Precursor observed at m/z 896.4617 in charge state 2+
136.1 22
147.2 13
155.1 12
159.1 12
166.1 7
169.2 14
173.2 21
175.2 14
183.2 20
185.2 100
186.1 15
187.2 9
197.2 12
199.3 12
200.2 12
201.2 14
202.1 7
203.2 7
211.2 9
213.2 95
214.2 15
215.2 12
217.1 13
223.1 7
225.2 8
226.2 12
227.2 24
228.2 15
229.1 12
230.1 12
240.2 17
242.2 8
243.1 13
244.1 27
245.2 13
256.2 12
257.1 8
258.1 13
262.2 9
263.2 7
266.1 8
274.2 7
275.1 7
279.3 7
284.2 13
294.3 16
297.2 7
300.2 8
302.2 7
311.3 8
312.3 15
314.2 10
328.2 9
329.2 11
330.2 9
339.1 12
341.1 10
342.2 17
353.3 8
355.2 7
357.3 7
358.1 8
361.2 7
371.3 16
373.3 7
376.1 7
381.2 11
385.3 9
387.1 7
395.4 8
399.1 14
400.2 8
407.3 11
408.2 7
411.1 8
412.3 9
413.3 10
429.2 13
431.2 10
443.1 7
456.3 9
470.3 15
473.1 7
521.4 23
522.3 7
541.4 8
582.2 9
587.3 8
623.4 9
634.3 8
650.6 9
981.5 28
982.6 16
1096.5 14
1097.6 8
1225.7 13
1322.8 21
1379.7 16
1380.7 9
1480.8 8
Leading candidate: VIVTGPEDSPFEGGLFK
Certainty: very strong
Not ruled out: none in contention
Mods: none
Precursor mass error: -0.1 ppm
Bonds covered: 10 of 16
Measured neutral mass: 1790.909 Da
Interpreted peaks: y(1) = 147.2, a(2) = 185.2, b(2) = 213.2, b(3)-H2O or y(2) = 294.3, b(3) = 312.3, a(4) = 385.3, b(4)-H2O = 395.4, y(3) = 407.3, b(4) = 413.3, b(5) = 470.3, y(5) = 521.4, y(5) M+1 = 522.3, y(9) = 981.5, y(9) M+1 = 982.6, y(10) = 1096.5, y(10) M+1 = 1097.6, y(11) = 1225.7, y(12) = 1322.8, y(13) = 1379.7, y(13) M+1 = 1380.7

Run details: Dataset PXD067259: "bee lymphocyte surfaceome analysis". Sample source (organism): Apis mellifera. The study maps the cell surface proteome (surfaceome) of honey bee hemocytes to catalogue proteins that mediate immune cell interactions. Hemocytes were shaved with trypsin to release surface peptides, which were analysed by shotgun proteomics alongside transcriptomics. Experimental condition: material: hemocytes; extract: cell-surface tryptic shaving peptides. Enzyme used for proteolysis: trypsin. MS instrument: Orbitrap Exploris 240 | fragmentation: HCD. Fragment tolerance: 0.5 m/z.